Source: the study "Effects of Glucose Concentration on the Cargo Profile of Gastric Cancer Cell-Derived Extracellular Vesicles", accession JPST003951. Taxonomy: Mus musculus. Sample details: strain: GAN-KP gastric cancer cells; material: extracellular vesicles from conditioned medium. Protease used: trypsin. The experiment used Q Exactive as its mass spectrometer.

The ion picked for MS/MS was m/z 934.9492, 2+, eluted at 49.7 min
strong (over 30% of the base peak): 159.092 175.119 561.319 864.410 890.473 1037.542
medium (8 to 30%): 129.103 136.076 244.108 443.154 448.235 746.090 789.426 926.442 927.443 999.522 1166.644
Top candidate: WGTDEDKFTEVLC[Carbamidomethyl]LR, probability 0.99
Mods: carbamidomethylation on C13; Elemental formula: C82H125N21O27S; Calculated mass: 1867.8774 Da; Explained intensity: 57%; Backbone bonds with an ion: 7 of 14; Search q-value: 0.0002; Species: Mus musculus; Precursor neutral mass: 1867.884 Da; Stretches of unproven order: W1-G2, T3-K7, E10-V11, C13-L14
Fragment ions:
- 175.119: y1
- 448.235: y3
- 561.319: y4
- 789.426: y6
- 890.473: y7
- 1037.542: y8
- 244.108: b2
- 926.442: parent-NH3^2
- 159.092: imm(W)